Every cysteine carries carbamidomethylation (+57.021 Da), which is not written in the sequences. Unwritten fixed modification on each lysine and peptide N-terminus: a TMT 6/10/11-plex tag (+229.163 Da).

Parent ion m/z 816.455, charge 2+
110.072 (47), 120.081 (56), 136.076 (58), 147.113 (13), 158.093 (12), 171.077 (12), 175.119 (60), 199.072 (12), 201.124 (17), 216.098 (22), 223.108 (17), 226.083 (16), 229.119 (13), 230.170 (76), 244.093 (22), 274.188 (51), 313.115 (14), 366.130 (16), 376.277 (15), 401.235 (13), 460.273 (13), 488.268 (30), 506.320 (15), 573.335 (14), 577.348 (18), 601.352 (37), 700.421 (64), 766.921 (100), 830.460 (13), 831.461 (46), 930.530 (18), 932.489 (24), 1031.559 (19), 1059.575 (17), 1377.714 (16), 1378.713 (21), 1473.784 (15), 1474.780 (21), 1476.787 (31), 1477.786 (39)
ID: GNSIVMVEALDRV
Conf.: very strong, 99%
PTMs: only the fixed ones
Chemical formula: C67[13C]4H123N18[15N]O22S
Monoisotopic mass: 1630.8915 Da
Explained intensity: 37%
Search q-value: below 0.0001
Species: Drosophila melanogaster
Neutral mass: 1630.895 Da
Stretches of unproven order: G1-N2, A9-D11, R12-V13
Annotated peaks: whole tag 230.170, b5 700.421, y2 274.188, b6 831.461, b4 601.352, b3 488.268, y8 932.489, y9 1031.559, b7 930.530, b8 1059.575, y5 573.335, b2 401.235, a3 460.273

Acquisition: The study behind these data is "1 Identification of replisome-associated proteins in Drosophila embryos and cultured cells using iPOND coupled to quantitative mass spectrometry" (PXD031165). The sample analysed here came from Drosophila melanogaster. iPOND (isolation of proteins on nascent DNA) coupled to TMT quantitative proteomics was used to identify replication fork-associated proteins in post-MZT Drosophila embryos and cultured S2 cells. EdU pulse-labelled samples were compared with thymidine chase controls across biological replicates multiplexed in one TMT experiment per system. Recorded for this sample: extract: iPOND streptavidin pull-down of EdU-labelled nascent chromatin; multiplexed conditions: EdU pulse and thymidine chase replicates. The peptides come from proteins digested with trypsin. Frag. method: HCD.